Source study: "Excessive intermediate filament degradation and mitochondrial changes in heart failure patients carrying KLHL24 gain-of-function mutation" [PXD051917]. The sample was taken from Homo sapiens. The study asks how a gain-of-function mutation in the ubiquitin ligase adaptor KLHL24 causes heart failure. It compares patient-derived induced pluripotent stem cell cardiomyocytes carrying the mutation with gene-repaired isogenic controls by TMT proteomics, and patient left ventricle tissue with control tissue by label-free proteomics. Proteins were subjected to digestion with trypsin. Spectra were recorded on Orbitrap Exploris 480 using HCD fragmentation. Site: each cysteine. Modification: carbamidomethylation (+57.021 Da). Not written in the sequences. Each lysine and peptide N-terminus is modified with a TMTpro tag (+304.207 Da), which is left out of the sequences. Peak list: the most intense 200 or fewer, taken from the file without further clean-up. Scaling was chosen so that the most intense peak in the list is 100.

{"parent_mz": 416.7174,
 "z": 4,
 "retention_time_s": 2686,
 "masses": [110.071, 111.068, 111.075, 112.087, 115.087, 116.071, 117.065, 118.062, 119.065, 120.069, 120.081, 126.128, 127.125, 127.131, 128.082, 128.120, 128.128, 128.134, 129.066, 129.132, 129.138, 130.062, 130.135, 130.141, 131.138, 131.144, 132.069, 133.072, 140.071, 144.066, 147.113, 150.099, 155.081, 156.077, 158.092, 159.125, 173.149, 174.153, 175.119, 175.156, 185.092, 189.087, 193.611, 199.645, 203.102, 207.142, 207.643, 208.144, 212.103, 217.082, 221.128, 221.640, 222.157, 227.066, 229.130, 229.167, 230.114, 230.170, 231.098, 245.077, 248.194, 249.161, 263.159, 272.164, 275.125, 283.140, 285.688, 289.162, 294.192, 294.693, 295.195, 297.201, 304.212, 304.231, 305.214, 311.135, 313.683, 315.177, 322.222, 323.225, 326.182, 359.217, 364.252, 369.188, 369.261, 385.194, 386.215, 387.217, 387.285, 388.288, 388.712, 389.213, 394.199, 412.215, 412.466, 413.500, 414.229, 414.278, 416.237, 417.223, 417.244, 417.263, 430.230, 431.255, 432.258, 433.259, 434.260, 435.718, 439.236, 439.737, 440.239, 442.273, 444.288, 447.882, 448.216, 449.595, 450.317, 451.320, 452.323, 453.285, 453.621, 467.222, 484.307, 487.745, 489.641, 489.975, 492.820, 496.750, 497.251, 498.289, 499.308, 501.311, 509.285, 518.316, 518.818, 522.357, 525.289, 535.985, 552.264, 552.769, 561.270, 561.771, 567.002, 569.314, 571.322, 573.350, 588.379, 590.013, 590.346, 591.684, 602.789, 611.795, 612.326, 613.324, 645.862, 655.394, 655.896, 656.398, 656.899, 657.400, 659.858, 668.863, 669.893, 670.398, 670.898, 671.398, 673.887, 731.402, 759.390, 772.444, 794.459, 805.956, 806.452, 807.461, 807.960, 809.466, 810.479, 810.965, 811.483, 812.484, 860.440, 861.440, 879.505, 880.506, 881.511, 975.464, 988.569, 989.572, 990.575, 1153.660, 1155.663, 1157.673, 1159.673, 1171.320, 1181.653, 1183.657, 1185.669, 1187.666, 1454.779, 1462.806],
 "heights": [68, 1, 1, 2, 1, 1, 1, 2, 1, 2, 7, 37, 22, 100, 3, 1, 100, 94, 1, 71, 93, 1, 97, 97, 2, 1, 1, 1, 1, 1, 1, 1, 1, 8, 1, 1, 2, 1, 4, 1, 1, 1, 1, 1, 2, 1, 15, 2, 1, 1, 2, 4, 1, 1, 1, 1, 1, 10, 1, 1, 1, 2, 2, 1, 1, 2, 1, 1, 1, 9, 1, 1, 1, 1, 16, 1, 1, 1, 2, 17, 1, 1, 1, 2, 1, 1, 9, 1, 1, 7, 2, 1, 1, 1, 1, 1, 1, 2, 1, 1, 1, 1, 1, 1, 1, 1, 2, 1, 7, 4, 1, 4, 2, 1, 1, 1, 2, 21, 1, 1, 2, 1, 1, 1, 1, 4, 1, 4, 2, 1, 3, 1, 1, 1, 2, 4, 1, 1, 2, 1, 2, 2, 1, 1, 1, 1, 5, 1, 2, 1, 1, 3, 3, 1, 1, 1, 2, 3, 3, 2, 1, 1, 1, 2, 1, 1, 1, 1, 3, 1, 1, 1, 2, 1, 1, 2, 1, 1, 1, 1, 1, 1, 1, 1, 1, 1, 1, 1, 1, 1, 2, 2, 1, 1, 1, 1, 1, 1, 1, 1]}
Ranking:
- HTEN[Deamidated]TFSRPGGR (confidence 99%)
Molecular formula: C64[13C]7H111N21[15N]2O23; Mass error: +0.4 ppm; Cleavages seen: 9 of 11; Organism: Homo sapiens
Peak assignments: 175.119 y1, 289.162 y3, 386.215 y4, 193.611 y4 2+, 315.177 y6 2+, 388.712 y7 2+, 439.236 y8 2+, 496.750 y9 2+, 561.270 y10 2+, 611.795 y11 2+, 442.273 b1, 221.640 b1 2+, 272.164 b2 2+, 394.199 b4 2+, 158.092 y1-NH3, 369.188 y4-NH3, 525.289 y5-NH3, 612.326 y6-NH3, 759.390 y7-NH3, 860.440 y8-NH3, 430.230 y8-H2O 2+, 975.464 y9-NH3, 487.745 y9-H2O 2+, 552.264 y10-H2O 2+, 602.789 y11-H2O 2+, 263.159 b2-H2O 2+, 385.194 b4-H2O 2+, 435.718 b5-H2O 2+, 414.278 a1, 412.215 precursor-H2O 4+, 212.103 internal PGG, 110.071 imm(H), 112.087 imm(R-NH3), 120.081 imm(F), 305.214 whole tag, 126.128 tag reporter, 127.125 tag reporter, 127.131 tag reporter, 128.128 tag reporter, 128.134 tag reporter, 129.132 tag reporter, 129.138 tag reporter, 130.135 tag reporter, 130.141 tag reporter, 131.138 tag reporter, 131.144 tag reporter, 111.075 imm(H) 13C, 387.217 y4 13C, 389.213 y7 2+ 13C, 412.466 precursor-H2O 4+ 13C, 439.737 y8 2+ 13C, 440.239 y8 2+ 13C2, 497.251 y9 2+ 13C, 552.769 y10-H2O 2+ 13C, 561.771 y10 2+ 13C, 613.324 y6-NH3 13C, 861.440 y8-NH3 13C